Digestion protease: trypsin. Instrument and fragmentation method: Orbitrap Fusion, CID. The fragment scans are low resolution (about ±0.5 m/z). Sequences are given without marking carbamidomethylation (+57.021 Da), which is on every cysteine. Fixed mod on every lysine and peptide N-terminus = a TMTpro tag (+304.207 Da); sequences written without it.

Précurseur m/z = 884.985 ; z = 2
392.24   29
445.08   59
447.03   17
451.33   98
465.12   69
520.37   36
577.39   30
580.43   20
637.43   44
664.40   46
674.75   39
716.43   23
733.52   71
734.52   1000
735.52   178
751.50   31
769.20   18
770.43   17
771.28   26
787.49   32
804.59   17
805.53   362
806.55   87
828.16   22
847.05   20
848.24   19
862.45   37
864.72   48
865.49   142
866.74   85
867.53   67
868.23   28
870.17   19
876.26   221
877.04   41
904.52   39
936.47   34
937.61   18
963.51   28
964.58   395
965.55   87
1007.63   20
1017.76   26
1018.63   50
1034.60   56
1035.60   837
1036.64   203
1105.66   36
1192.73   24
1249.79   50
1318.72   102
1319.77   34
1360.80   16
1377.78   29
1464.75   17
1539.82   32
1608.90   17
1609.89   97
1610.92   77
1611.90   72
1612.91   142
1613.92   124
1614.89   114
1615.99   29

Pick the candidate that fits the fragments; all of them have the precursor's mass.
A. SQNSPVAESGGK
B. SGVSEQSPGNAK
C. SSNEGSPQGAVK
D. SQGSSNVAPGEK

The answer is SQGSSNVAPGEK, option D.

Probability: 0.99
Interpreted peaks:
392.24 b1
451.33 y1
520.37 b2
577.39 b3
580.43 y2
637.43 y3
664.40 b4
716.43 y4-H2O
733.52 b5-H2O
734.52 y4
735.52 y4 iso1
751.50 b5
787.49 y5-H2O
805.53 y5
806.55 y5 iso1
865.49 b6
876.26 precursor-H2O++
904.52 y6
936.47 a7
964.58 b7
965.55 b7 iso1
1007.63 a8
1035.60 b8
1036.64 b8 iso1
1105.66 y8
1192.73 y9
1249.79 y10
1318.72 b11
1319.77 b11 iso1
1360.80 y11-NH3
1377.78 y11